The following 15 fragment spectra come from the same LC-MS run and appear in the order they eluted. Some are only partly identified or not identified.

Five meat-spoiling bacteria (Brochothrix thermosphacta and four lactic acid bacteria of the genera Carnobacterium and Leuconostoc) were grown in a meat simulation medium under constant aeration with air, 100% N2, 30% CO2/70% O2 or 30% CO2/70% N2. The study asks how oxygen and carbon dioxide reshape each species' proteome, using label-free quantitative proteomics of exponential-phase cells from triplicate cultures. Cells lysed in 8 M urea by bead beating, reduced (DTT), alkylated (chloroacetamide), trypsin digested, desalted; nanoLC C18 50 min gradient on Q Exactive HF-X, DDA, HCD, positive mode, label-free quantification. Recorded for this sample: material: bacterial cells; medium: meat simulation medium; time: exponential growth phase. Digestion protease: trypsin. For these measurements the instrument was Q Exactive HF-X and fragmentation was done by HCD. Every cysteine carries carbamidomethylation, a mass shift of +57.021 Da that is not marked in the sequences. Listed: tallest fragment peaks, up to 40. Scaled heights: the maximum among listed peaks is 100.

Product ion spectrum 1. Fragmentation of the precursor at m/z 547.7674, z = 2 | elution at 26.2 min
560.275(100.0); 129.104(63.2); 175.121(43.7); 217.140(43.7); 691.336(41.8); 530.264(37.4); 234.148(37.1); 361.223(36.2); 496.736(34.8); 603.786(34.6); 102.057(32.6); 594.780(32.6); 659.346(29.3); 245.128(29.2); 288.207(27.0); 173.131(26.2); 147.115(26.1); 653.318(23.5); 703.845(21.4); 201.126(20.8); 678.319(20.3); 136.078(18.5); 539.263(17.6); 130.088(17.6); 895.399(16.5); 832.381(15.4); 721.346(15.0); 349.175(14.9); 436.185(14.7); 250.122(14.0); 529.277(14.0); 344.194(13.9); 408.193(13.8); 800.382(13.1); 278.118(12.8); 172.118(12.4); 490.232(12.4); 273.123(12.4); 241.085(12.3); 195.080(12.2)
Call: ASNYVPNN(+0.98)SK (prob. 95%)
Peak annotations: 129.104 -> y1-H2O, 130.088 -> y1-NH3, 136.078 -> immonium Y, 147.115 -> y1, 234.148 -> y2, 245.128 -> a3, 273.123 -> b3, 349.175 -> y3, 408.193 -> a4, 436.185 -> b4, 560.275 -> y5, 659.346 -> y6

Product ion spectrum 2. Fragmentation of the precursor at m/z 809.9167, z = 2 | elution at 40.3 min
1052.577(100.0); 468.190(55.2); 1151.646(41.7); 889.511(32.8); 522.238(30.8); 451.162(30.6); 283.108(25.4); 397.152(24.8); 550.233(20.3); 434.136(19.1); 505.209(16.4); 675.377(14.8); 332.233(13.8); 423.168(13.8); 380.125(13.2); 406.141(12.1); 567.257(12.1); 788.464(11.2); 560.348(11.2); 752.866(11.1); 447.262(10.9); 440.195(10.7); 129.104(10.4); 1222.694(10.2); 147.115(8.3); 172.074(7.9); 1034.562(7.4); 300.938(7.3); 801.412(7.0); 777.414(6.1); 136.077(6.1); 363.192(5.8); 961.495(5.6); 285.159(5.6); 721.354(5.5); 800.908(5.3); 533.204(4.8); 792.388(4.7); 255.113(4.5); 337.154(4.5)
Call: NGQ(-17.03)NAVYTIDIDGKK (prob. 45%); NGQN(-17.03)AVYTIDIDGKK (prob. 20%); N(-17.03)GQNAVYTIDIDGKK (prob. 10%)
Same sequence; the site is what is uncertain.
Peak annotations for the leading candidate: 129.104 -> y1-H2O, 136.077 -> immonium Y, 147.115 -> y1, 172.074 -> b2, 255.113 -> a3, 283.108 -> b3, 285.159 -> NAV internal, 332.233 -> y3, 380.125 -> b4-NH3, 397.152 -> b4, 440.195 -> a5, 447.262 -> y4, 451.162 -> b5-NH3, 468.190 -> b5, 550.233 -> b6-NH3, 560.348 -> y5, 567.257 -> b6, 675.377 -> y6, 788.464 -> y7, 800.908 -> prec-H2O++, 801.412 -> prec-NH3++, 889.511 -> y8, 1034.562 -> y9-H2O, 1052.577 -> y9, 1151.646 -> y10, 1222.694 -> y11

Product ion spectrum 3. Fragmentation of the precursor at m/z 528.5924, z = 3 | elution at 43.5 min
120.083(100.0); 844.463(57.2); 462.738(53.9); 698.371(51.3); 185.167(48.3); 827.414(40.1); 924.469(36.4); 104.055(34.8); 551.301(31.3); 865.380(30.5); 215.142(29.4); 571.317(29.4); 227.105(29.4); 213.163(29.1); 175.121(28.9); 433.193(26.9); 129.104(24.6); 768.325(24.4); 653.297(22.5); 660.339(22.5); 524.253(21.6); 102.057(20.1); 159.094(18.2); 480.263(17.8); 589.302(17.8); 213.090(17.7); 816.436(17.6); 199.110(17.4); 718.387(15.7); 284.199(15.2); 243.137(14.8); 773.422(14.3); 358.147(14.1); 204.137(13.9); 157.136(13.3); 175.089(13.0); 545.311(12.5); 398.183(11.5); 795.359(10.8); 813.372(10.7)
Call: KVDEVFPDESFDR with an M+1 precursor (prob. 99%)
Peak annotations: 102.057 -> immonium E, 120.083 -> immonium F, 175.121 -> y1, 433.193 -> y7++, 524.253 -> y4, 571.317 -> b5, 653.297 -> y5, 718.387 -> b6, 768.325 -> y6, 865.380 -> y7

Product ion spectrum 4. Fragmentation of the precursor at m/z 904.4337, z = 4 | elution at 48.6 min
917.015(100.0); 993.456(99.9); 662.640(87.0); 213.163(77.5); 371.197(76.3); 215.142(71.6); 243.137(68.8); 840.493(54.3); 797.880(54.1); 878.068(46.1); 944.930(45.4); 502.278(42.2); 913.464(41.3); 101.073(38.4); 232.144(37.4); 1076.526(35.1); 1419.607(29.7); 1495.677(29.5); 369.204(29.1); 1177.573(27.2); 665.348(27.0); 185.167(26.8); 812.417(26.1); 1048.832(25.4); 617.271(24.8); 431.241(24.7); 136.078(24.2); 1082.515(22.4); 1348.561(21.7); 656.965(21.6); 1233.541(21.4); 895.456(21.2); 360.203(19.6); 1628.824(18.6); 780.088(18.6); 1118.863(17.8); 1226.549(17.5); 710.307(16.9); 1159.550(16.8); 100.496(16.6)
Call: LEQVSIQNHITSDYPPCLVADGNTNSFEDHGR with an M+1 precursor (prob. 85%)
Peak annotations: 101.073 -> immonium Q, 136.078 -> immonium Y, 185.167 -> LV-CO internal, 213.163 -> LV internal, 215.142 -> a2, 232.144 -> y2, 243.137 -> b2, 369.204 -> y3, 371.197 -> b3, 617.271 -> y11++, 662.640 -> y18+++, 710.307 -> y13++, 895.456 -> b8-NH3, 944.930 -> y17++, 993.456 -> y18++, 1226.549 -> y22++, 1233.541 -> y11, 1348.561 -> y12, 1419.607 -> y13, 1628.824 -> b14

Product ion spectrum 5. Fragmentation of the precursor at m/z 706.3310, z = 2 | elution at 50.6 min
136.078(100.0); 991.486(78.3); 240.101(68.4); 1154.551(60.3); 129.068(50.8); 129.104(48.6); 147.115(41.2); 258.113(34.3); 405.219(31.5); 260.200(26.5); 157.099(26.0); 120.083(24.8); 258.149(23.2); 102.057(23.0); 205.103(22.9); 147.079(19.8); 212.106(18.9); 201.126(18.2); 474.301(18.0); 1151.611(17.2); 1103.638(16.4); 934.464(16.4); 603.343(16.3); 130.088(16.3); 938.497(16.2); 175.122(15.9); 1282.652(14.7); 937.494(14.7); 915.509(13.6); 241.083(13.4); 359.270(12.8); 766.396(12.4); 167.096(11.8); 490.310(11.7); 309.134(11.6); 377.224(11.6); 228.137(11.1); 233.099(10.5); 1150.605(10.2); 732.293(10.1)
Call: EQYGD(-18.01)SFEDVLK (prob. 60%); EQYGDS(-18.01)FEDVLK (prob. 25%)
Same sequence; the site is what is uncertain.
Peak annotations for the leading candidate: 102.057 -> a1, 120.083 -> immonium F, 129.104 -> y1-H2O, 130.088 -> y1-NH3, 136.078 -> immonium Y, 147.115 -> y1, 240.101 -> b2-H2O, 241.083 -> b2-NH3, 258.113 -> b2, 260.200 -> y2, 359.270 -> y3, 474.301 -> y4, 603.343 -> y5, 934.464 -> y8, 991.486 -> y9, 1154.551 -> y10

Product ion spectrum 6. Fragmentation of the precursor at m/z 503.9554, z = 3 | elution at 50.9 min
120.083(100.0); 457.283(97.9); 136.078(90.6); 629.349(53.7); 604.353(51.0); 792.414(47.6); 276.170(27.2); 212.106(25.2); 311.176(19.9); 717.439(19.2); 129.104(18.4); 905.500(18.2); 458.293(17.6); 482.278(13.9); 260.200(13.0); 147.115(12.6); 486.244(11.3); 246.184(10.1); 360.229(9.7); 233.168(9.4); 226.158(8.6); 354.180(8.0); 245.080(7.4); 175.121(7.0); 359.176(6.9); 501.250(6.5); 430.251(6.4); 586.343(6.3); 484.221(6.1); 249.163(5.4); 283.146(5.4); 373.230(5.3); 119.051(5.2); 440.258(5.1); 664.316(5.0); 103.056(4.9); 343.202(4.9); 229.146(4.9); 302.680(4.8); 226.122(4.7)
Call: KPQGAFYLFPNVK with an M+1 precursor (prob. 99%)
Peak annotations: 120.083 -> immonium F, 129.104 -> y1-H2O, 136.078 -> immonium Y, 147.115 -> y1, 212.106 -> PN internal, 226.122 -> PQ internal, 226.158 -> b2, 229.146 -> y4++, 246.184 -> y2, 283.146 -> PQG internal, 302.680 -> y5++, 311.176 -> PNV internal, 343.202 -> y3-NH3, 354.180 -> PQGA internal, 359.176 -> FPN internal, 360.229 -> y3, 440.258 -> y4-NH3, 457.283 -> y4, 482.278 -> b5, 501.250 -> PQGAF internal, 604.353 -> y5, 629.349 -> b6, 664.316 -> PQGAFY internal, 717.439 -> y6, 792.414 -> b7, 905.500 -> b8

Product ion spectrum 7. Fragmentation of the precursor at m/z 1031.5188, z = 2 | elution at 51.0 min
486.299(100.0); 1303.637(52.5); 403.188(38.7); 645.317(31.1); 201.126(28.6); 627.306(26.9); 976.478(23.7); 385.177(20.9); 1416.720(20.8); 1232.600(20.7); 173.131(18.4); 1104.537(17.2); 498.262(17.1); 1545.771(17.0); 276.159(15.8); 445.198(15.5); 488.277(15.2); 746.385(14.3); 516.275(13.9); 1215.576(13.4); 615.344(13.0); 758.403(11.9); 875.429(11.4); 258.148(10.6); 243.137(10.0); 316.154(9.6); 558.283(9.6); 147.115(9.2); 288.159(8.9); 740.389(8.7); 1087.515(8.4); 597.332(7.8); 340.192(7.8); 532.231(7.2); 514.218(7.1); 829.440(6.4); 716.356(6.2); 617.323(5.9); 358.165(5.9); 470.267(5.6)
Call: SLSDIEIAQQTEMEPIEK with an M+1 precursor (prob. 99%)
Peak annotations: 147.115 -> y1, 173.131 -> a2, 201.126 -> b2, 243.137 -> IE internal, 258.148 -> y2-H2O, 276.159 -> y2, 288.159 -> b3, 316.154 -> LSD internal, 340.192 -> EPI internal, 358.165 -> DIE internal, 385.177 -> b4-H2O, 403.188 -> b4, 445.198 -> SDIE internal, 486.299 -> y4, 488.277 -> a5, 498.262 -> b5-H2O, 516.275 -> b5, 597.332 -> y5-H2O, 615.344 -> y5, 617.323 -> a6, 627.306 -> b6-H2O, 645.317 -> b6, 740.389 -> b7-H2O, 746.385 -> y6, 758.403 -> b7, 829.440 -> b8, 875.429 -> y7, 976.478 -> y8, 1087.515 -> y9-NH3, 1104.537 -> y9, 1215.576 -> y10-NH3, 1232.600 -> y10, 1303.637 -> y11, 1416.720 -> y12, 1545.771 -> y13

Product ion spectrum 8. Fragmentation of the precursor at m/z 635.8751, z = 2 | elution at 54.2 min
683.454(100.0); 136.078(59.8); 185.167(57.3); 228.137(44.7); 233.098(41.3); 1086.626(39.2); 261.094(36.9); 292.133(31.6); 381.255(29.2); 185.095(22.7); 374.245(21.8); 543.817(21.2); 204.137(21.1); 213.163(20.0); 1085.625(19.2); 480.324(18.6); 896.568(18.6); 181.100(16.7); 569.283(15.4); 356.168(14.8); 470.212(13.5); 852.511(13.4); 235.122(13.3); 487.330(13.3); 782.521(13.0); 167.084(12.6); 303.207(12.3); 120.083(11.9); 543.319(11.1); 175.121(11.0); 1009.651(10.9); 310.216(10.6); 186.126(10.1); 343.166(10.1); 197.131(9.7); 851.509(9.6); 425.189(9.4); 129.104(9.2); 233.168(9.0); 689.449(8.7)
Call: EMLNVPVIAVGK with an M+1 precursor (prob. 99%)
Peak annotations: 129.104 -> y1-H2O, 186.126 -> y2-H2O, 204.137 -> y2, 228.137 -> AVG internal, 233.098 -> a2, 261.094 -> b2, 303.207 -> y3, 310.216 -> PVI internal, 356.168 -> b3-H2O, 374.245 -> y4, 381.255 -> PVIA internal, 470.212 -> b4-H2O, 480.324 -> PVIAV internal, 487.330 -> y5, 569.283 -> b5-H2O, 683.454 -> y7, 782.521 -> y8, 896.568 -> y9, 1009.651 -> y10

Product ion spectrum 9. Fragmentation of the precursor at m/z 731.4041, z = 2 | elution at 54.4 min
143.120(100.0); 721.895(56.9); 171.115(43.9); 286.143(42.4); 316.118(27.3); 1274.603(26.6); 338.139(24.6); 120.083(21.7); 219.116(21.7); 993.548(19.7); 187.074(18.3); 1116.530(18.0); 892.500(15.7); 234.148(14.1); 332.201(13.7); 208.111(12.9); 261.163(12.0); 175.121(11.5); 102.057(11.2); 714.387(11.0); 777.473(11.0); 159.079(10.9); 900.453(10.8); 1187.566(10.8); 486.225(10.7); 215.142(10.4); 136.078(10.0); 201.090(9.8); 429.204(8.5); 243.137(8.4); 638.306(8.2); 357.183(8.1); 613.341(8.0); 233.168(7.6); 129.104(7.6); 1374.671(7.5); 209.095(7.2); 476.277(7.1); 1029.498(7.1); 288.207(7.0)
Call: QPELTDTFQIIR with an M+1 precursor (prob. 90%)
Peak annotations: 102.057 -> immonium E, 120.083 -> immonium F, 175.121 -> y1, 208.111 -> b2-H2O, 209.095 -> b2-NH3, 288.207 -> y2, 338.139 -> b3-NH3, 721.895 -> prec-H2O++, 777.473 -> y6, 892.500 -> y7, 993.548 -> y8

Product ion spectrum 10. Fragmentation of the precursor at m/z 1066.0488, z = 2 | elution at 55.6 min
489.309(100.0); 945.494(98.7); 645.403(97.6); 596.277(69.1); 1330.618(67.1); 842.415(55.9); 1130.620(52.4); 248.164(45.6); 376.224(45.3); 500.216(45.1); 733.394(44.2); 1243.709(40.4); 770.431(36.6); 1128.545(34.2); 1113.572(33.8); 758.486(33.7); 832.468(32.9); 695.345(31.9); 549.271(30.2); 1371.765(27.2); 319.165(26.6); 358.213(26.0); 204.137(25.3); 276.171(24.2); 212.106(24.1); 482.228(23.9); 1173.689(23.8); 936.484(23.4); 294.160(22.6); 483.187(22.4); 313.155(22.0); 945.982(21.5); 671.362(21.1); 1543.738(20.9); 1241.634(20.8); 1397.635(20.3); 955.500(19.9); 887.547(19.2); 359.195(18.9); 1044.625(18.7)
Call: AANNEMQQLDQEIGVLQTK with an M+1 precursor (prob. 99%)
Peak annotations: 248.164 -> y2, 358.213 -> y3-H2O, 359.195 -> y3-NH3, 376.224 -> y3, 483.187 -> b5-NH3, 489.309 -> y4, 500.216 -> b5, 645.403 -> y6, 758.486 -> y7, 1130.620 -> y10, 1243.709 -> y11, 1371.765 -> y12

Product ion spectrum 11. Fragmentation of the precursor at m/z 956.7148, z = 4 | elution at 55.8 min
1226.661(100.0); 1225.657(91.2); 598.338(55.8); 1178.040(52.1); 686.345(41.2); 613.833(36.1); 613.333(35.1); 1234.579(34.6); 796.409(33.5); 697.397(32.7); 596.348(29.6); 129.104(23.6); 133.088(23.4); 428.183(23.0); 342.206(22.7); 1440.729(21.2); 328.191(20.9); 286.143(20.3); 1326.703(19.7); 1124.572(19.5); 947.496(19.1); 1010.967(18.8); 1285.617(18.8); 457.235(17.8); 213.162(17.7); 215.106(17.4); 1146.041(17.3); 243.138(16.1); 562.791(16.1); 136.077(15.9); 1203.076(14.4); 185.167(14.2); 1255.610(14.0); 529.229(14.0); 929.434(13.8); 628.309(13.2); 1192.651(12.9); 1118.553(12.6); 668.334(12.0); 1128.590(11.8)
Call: DGKPVVTPSQDMVLGNYYLTM(+15.99)EEEGREGEGMVFK with an M+2 precursor (prob. 30%); DGKPVVTPSQDMVLGNYYLTMEEEGREGEGM(+15.99)VFK with an M+2 precursor (prob. 30%)
Same sequence; the site is what is uncertain.
Peak annotations for the leading candidate: 129.104 -> y1-H2O, 136.077 -> immonium Y, 286.143 -> TPS internal, 428.183 -> PSQD internal, 562.791 -> b11++, 596.348 -> b6, 628.309 -> b12++, 697.397 -> b7, 929.434 -> y16++, 1010.967 -> y17++, 1124.572 -> b11, 1178.040 -> y20++, 1234.579 -> y21++, 1255.610 -> b12

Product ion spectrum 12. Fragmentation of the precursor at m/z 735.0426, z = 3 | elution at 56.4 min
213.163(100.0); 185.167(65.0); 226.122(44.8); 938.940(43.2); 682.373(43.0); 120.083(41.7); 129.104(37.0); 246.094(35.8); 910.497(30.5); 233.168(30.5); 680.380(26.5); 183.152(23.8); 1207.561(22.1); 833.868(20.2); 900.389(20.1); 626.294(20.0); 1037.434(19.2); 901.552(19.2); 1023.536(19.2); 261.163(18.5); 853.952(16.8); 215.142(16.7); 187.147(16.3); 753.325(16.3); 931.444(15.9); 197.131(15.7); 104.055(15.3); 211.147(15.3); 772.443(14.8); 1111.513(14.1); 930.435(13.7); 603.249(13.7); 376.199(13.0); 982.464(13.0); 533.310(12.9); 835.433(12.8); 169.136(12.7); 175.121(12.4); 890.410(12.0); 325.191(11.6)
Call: IVIPLNESGEIHFFDDNSR with an M+1 precursor (prob. 99%)
Peak annotations: 120.083 -> immonium F, 175.121 -> y1, 185.167 -> a2, 213.163 -> b2, 325.191 -> PLN internal, 376.199 -> y3, 626.294 -> y16+++, 753.325 -> y6, 833.868 -> y14++, 890.410 -> y15++, 900.389 -> y7, 938.940 -> y16++

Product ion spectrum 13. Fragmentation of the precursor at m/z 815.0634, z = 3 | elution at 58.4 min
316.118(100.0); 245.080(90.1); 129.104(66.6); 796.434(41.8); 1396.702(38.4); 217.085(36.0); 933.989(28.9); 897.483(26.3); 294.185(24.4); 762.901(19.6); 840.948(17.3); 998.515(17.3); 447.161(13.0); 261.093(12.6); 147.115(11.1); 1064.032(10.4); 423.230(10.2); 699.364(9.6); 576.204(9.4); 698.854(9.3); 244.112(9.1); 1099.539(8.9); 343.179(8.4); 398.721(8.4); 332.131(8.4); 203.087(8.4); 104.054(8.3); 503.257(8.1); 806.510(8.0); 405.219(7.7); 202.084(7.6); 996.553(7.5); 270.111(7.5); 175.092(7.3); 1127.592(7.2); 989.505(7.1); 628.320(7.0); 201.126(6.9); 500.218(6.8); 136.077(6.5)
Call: DEAMEWGVKPGDMVTPYIEFK with an M+1 precursor (prob. 99%)
Peak annotations: 104.054 -> immonium M, 129.104 -> y1-H2O, 136.077 -> immonium Y, 147.115 -> y1, 175.092 -> AM-CO internal, 201.126 -> VT internal, 203.087 -> AM internal, 217.085 -> a2, 244.112 -> WG internal, 245.080 -> b2, 261.093 -> ME internal, 270.111 -> PGD internal, 294.185 -> y2, 316.118 -> b3, 332.131 -> EAM internal, 343.179 -> WGV internal, 398.721 -> y6++, 405.219 -> y3-H2O, 423.230 -> y3, 447.161 -> b4, 503.257 -> PYIE internal, 576.204 -> b5, 698.854 -> y12++, 762.901 -> y13++, 796.434 -> y6, 840.948 -> y15++, 897.483 -> y7, 933.989 -> y16++, 989.505 -> y17-H2O++, 996.553 -> y8, 998.515 -> y17++, 1064.032 -> y18++, 1127.592 -> y9, 1396.702 -> y12

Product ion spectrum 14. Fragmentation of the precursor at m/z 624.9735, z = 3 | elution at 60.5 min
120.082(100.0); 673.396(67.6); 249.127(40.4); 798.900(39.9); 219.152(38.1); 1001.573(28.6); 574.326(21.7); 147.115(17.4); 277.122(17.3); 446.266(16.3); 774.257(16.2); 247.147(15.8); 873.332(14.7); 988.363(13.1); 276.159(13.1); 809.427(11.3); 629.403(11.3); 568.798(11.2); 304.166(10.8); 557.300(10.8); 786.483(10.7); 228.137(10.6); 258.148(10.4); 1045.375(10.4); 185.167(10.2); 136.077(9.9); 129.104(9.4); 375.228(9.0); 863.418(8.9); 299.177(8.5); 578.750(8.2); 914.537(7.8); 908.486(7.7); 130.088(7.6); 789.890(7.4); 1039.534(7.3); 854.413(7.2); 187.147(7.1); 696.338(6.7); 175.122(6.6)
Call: FEGTEDAVDTIVQAVEK, carrying a sodium ion in place of a proton (+21.982 Da) at an undetermined site (prob. 90%)
Peak annotations: 120.082 -> immonium F, 129.104 -> y1-H2O, 130.088 -> y1-NH3, 147.115 -> y1, 228.137 -> VQ internal, 249.127 -> a2, 258.148 -> y2-H2O, 276.159 -> y2, 277.122 -> b2, 299.177 -> VQA internal, 375.228 -> y3, 446.266 -> y4, 557.300 -> y5-NH3, 574.326 -> y5, 673.396 -> y6, 786.483 -> y7, 789.890 -> y15-H2O++, 798.900 -> y15++, 854.413 -> y16-H2O++, 863.418 -> y16++

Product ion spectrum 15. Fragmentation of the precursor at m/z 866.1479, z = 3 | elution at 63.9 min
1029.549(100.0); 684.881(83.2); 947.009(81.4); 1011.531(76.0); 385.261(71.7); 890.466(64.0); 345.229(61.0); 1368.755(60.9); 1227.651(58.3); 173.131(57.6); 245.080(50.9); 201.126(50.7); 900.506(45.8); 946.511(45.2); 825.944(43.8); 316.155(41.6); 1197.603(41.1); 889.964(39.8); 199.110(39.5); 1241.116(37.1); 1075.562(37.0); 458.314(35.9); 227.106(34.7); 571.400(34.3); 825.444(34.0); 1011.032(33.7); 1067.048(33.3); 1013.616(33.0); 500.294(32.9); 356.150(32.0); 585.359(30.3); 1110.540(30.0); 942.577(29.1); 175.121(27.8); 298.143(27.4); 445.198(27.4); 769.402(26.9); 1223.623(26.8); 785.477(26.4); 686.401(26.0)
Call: RFAPITVDEPTPEEAEEILLGLR with an M+1 precursor (prob. 90%)
Peak annotations: 173.131 -> TV-CO internal, 175.121 -> y1, 199.110 -> PT internal, 201.126 -> TV internal, 227.106 -> EP internal, 245.080 -> DE internal, 298.143 -> TVD-H2O internal, 316.155 -> TVD internal, 345.229 -> y3, 356.150 -> PEE internal, 445.198 -> TVDE internal, 458.314 -> y4, 571.400 -> y5, 585.359 -> b5, 684.881 -> y12++, 686.401 -> b6, 785.477 -> b7, 900.506 -> b8, 942.577 -> y8, 1011.531 -> b9-H2O, 1013.616 -> y9, 1029.549 -> b9, 1227.651 -> b11, 1368.755 -> y12